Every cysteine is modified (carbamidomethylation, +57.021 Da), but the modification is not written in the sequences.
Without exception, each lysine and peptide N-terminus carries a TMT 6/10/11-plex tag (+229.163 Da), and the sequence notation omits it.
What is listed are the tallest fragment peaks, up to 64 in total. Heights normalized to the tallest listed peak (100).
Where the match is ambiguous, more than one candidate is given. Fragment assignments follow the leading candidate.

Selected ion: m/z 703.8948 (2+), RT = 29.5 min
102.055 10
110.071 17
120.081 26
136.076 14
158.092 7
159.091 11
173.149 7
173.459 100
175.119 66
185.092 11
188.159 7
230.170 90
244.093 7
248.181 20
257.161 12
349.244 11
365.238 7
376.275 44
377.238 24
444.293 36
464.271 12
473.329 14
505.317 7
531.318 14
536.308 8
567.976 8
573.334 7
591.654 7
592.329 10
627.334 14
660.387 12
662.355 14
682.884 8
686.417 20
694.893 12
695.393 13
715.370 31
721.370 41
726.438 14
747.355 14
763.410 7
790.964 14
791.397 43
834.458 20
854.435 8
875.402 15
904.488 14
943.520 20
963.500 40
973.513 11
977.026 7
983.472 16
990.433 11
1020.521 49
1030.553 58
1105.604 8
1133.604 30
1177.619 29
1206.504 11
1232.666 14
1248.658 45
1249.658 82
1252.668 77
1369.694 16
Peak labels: 175.12 = y1, 444.29 = y4, 573.33 = y5, 686.42 = y6, 943.52 = y9, 1030.55 = y10, 377.24 = b1, 464.27 = b2, 592.33 = b4, 721.37 = b5, 834.46 = b6, 963.50 = b7, 1020.52 = b8, 1133.60 = b9, 1232.67 = b10, 158.09 = y1-17, 257.16 = y2-17, 349.24 = a1, 1105.60 = a9, 694.89 = precursor-18(2+), 102.06 = immonium E, 120.08 = immonium F, 230.17 = tag ion, 695.39 = precursor-18(2+) isotope
Leading candidate: FSGAELEGLVR, 99%
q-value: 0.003; From protein: Vesicle-fusing ATPase (NSF, P46459); Order not fixed by the main ion series: G3-A4

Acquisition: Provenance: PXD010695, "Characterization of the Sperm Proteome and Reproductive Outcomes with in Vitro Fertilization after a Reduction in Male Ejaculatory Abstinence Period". Material from Homo sapiens was analysed. Proteolytic enzyme: trypsin. Instrument: Orbitrap Fusion; fragmentation: HCD.